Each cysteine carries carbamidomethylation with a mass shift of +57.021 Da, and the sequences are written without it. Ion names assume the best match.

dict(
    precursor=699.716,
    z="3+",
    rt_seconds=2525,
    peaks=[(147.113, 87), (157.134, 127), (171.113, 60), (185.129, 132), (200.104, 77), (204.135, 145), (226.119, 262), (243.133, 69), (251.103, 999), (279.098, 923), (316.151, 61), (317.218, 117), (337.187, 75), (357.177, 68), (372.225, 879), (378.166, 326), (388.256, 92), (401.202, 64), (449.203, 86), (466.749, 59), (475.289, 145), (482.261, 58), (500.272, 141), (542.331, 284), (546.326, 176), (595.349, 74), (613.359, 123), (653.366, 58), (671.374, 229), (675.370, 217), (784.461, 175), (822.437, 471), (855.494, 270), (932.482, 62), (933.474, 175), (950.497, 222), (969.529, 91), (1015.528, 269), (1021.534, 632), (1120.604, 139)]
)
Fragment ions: 372.225 y(3), 542.331 y(5), 1015.528 y(9), 671.374 y(6), 784.461 y(7), 500.272 b(5), 185.129 b(2), 157.134 a(2), 613.359 b(6), 969.529 b(9), 147.113 y(1), 595.349 b(6)-H2O, 357.177 int LEN, 401.202 b(4), 316.151 int TDV, 482.261 b(5)-H2O, 653.366 y(6)-H2O
Best match: LATDVLLENICALEGLPQK
Certainty: very strong
PTMs: only the fixed ones | Explained intensity: 33% | Bonds covered: 11 of 18 | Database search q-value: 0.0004 | Observed mass: 2096.126 Da | Order taken from the database: L1-A2, T3-D4, L7-N9, C11-A12, G15-L16, P17-Q18
Probably co-isolated: DYVAQFEASALGK, 2+, precursor 699.85. Ions: 204.135 y(2), 279.098 b(2), 317.218 y(3), 378.166 b(3), 388.256 y(4), 449.203 b(4), 475.289 y(5), 546.326 y(6), 675.370 y(7), 822.437 y(8), 950.497 y(9), 1021.534 y(10), 1120.604 y(11)

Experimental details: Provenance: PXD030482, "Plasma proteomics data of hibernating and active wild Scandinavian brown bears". Sample species: Ursus arctos arctos. Experimental condition: material: blood plasma (EDTA); extract: 50K MWCO filter permeate. Protein digestion was performed with trypsin. Recorded with HCD fragmentation (instrument: Q Exactive HF).